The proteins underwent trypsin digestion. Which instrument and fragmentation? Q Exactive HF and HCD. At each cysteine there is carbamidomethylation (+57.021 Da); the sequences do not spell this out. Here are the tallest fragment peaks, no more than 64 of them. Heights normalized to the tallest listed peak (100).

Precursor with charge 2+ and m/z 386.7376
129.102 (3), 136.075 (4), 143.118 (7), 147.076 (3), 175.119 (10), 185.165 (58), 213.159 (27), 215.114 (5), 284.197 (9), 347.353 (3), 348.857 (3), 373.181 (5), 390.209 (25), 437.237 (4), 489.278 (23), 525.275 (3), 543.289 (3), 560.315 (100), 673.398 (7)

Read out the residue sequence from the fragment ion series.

Since the precursor at m/z 386.7376 has charge 2+, its neutral mass is 771.461 Da.

Take water plus a proton (19.018) as the start and read the y series from the C-terminus:
y1 175.119: +156.101 = R
y? 390.209: +215.090 = a gap consistent with N + T, or Q + S
y? 489.278: +99.069 = V
y? 560.315: +71.037 = A
y? 673.398: +113.083 = L/I
From the last y ion up to MH+: 99.07 = V

b series from the N-terminal end, starting value H+ (1.007):
b2 213.159: +212.152 = a gap consistent with L/I + V
b3 284.197: +71.038 = A

That gives VLAV[215.090]R; these steps do not settle the rest. I and L are not distinguished.

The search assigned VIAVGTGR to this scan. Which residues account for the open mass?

215.090: GTG, 215.091 by calculation
Calculated mass 771.460 Da; observed 771.461 Da.

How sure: near certain, 99%
Fragment ions: 175.119 -> y1, 185.165 -> a2, 213.159 -> b2, 215.114 -> y2-NH3, 284.197 -> b3, 373.181 -> y4-NH3, 390.209 -> y4, 489.278 -> y5, 543.289 -> y6-NH3, 560.315 -> y6, 673.398 -> y7